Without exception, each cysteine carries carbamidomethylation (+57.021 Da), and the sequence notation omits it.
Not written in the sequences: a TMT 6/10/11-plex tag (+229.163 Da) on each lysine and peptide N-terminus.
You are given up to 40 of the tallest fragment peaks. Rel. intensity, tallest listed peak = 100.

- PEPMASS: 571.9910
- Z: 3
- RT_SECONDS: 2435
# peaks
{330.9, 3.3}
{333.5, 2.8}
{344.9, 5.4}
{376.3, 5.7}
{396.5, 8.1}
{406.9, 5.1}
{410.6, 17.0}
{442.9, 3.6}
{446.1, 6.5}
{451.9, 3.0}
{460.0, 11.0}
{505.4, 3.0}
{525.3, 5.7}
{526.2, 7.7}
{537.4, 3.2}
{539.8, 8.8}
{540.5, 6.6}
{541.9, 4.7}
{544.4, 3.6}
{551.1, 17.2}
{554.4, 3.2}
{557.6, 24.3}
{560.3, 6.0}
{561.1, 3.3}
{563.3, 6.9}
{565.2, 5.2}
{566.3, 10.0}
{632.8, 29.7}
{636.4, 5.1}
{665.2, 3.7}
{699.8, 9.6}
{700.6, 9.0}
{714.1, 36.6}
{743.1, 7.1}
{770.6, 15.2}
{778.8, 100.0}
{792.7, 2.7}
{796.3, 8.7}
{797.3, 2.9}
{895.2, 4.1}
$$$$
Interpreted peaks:
565.2,y5
636.4,y6
796.3,y7
410.6,b3 2+
460.0,b4 2+
539.8,b5 2+
632.8,b8 2+
714.1,b9 2+
770.6,b10 2+
797.3,y7 M+1
Peptide call: KTMVCAGGYIR [very high]
Mods: only the fixed ones | Elemental formula: C69[13C]8H130N18[15N]2O19S2 | Matched intensity: 33% | Bond coverage: 7 of 10 | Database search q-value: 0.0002 | Protein: Chymotrypsin-like elastase family member 3A (CELA3A, P09093) | Protein positions: 200-210 | Organism: Homo sapiens

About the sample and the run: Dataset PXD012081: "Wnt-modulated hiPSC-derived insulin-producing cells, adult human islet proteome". Sample species: Homo sapiens. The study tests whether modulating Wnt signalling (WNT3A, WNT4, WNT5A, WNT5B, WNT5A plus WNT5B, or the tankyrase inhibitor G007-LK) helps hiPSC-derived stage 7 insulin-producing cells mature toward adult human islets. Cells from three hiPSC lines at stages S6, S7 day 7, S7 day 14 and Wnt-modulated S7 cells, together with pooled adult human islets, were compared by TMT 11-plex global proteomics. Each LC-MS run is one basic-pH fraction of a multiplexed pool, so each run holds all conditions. Sample details: run type: fraction series; material: hiPSC-derived pancreatic endocrine cells and adult pancreatic islets (mixed in TMT pool); extract: basic pH reversed-phase peptide fraction. Enzyme used for proteolysis: trypsin. Setup: Orbitrap Fusion, CID. The fragment scans are low resolution (about ±0.5 m/z).